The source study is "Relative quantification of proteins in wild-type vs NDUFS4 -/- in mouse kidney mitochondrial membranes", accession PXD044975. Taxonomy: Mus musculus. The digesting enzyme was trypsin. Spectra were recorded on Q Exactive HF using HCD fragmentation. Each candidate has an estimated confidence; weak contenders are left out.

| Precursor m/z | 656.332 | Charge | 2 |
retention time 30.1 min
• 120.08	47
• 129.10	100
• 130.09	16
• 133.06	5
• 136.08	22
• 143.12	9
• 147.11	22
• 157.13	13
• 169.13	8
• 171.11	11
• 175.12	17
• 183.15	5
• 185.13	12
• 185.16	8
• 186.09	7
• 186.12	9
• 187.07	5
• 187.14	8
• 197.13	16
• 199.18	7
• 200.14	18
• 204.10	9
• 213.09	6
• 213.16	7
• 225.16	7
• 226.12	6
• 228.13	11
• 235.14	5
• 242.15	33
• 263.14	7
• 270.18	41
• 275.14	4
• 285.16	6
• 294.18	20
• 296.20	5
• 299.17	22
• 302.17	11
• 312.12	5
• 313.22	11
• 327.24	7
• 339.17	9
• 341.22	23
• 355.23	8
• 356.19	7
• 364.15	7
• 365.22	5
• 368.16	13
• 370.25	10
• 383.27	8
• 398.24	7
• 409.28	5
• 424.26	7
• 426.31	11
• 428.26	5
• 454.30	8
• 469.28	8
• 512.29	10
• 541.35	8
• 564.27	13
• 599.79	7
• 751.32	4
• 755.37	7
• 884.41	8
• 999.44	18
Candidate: IAKDEGAN(+0.98)AFFK (prob. 95%)
Chemical formula: C60H90N14O19 | Calculated mass: 1310.6507 Da | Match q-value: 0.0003 | Source protein: ADP/ATP translocase 1 (Slc25a4, P48962) | Position in protein: 261-272 | Protein's organism: Mus musculus | Neutral mass: 1310.649 Da
Matched peaks:
* 120.08 = Imm-F
* 129.10 = y1-H2O
* 130.09 = y1-NH3
* 147.11 = y1
* 157.13 = a2
* 185.13 = b2
* 294.18 = y2
* 296.20 = b3-NH3
* 313.22 = b3
* 512.29 = y4
* 564.27 = y10²⁺
* 599.79 = y11²⁺
* 755.37 = y7
* 884.41 = y8
* 999.44 = y9